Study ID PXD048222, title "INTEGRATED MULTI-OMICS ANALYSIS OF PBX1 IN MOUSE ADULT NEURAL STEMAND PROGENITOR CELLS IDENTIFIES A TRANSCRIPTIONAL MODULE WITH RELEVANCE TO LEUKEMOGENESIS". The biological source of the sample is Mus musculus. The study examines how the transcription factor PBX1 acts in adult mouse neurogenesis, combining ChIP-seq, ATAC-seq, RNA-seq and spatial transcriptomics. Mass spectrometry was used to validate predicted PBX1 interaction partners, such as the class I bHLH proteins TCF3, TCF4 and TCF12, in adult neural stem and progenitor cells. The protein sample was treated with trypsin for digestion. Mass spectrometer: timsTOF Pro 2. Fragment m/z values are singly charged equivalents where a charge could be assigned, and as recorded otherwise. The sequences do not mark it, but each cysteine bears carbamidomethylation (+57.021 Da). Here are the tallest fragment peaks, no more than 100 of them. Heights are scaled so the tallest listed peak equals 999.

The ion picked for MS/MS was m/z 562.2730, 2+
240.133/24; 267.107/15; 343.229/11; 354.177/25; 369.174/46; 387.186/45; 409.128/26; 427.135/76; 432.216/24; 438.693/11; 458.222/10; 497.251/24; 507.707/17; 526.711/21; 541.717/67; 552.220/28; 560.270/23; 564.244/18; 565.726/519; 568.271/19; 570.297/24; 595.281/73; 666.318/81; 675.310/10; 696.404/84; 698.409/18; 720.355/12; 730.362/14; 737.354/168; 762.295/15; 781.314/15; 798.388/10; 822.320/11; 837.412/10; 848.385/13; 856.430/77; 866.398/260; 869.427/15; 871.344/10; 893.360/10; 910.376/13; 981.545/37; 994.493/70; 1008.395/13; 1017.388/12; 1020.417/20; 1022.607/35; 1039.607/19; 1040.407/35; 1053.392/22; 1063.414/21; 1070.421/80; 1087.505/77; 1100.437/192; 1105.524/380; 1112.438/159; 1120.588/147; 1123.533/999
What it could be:
- EKEAAYQER, 99%
Mods: none | Formula: C47H74N14O18 | Calculated monoisotopic mass: 1122.5306 Da | Precursor mass error: +0.8 ppm | Protein: RNA-binding protein 25 (Rbm25, B2RY56) | Protein positions: 447-455 | Taxon: Mus musculus | Measured neutral mass: 1122.531 Da | Residues the ladder does not order: Q7-R9
Annotated peaks: 1123.533 -> prec, 866.398 -> y7, 737.354 -> y6, 666.318 -> y5, 595.281 -> y4, 994.493 -> y8, 369.174 -> b3-H2O, 387.186 -> b3, 432.216 -> y3, 240.133 -> b2-H2O, 848.385 -> y7-H2O, 458.222 -> b4